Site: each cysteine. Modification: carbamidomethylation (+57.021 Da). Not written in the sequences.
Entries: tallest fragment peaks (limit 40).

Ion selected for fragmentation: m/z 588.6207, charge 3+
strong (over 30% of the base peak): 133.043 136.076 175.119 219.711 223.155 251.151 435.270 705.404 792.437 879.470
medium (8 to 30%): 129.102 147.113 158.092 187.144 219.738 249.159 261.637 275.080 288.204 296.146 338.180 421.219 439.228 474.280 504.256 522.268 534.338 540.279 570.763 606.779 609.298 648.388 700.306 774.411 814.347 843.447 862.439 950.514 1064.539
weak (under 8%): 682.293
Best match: HISTTCNASSGNVFLR (confidence 99%)
Modified residues: only the fixed ones | Calculated mass: 1762.8421 Da | Mass error: -1.0 ppm | Protein: Parasitophorous vacuolar protein 1 (PF3D7_1129100, Q8II72) | Residues: 363-378 | Protein's organism: Plasmodium falciparum | Observed mass: 1762.840 Da
Identified fragments: y1 at 175.119 | y2 at 288.204 | y3 at 435.270 | y4 at 534.338 | y5 at 648.388 | y6 at 705.404 | y7 at 792.437 | y8 at 879.470 | y9 at 950.514 | y10 at 1064.539 | b2 at 251.151 | b3 at 338.180 | b4 at 439.228 | b5 at 540.279 | b6 at 700.306 | b7 at 814.347 | y1-NH3 at 158.092 | y7-H2O at 774.411 | y8-NH3 at 862.439 | b4-H2O at 421.219 | b5-H2O at 522.268 | b5-H2O^2 at 261.637 | b6-H2O at 682.293 | a2 at 223.155 | internal-CN at 275.080 | immonium C(cam) at 133.043

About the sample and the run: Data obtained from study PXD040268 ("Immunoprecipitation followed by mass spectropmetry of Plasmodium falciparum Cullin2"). Biological source: Plasmodium falciparum 3D7. Recorded for this sample: material: asexual blood-stage parasites (saponin-isolated); extract: anti-HA immunoprecipitate. Digestion: trypsin. Tandem mass spectra were obtained on Q Exactive HF by means of HCD fragmentation.